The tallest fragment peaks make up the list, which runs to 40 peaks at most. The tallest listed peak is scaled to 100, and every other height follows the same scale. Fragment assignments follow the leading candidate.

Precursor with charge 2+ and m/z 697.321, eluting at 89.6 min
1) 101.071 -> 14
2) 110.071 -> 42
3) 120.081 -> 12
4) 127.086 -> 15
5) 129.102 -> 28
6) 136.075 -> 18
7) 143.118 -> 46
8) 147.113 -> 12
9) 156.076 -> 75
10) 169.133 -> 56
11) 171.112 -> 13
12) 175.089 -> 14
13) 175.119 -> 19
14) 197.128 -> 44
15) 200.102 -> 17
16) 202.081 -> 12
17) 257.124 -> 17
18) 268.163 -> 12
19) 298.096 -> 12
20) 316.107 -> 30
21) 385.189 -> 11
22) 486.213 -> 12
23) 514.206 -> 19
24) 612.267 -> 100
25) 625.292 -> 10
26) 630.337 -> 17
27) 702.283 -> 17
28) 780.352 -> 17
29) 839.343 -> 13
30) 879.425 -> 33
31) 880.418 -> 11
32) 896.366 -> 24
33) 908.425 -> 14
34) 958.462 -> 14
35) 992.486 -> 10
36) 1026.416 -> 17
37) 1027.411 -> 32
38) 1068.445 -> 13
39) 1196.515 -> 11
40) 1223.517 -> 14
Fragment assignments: [(110.071, "H immonium"), (143.118, "a2"), (156.076, "y1"), (169.133, "PV-CO internal"), (171.112, "b2"), (197.128, "PV internal"), (268.163, "b3"), (298.096, "y2-H2O"), (316.107, "y2"), (385.189, "PVMG internal"), (486.213, "y4"), (514.206, "y9++"), (612.267, "y11++"), (702.283, "y6"), (839.343, "y7"), (896.366, "y8"), (908.425, "b9"), (1027.411, "y9"), (1223.517, "y11")]
Rank 1: GIPVMGHSEGIC[+57.0215]H
Conf.: very high
Modified residues: carbamidomethylation on C12
Molecular formula: C58H92N18O18S2
Theoretical neutral mass: 1392.6278 Da
Intensity explained: 64%
Taxon: Homo sapiens
Measured neutral mass: 1392.627 Da

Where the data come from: Sample organism: Homo sapiens. Conditions of this sample: strain: K562; treatment: none (nuclear proteome); extract: nuclear extract, FASP digest; method: label-free, SAX fractionation; fraction: SAX pH 11. Precursor fragmentation: HCD.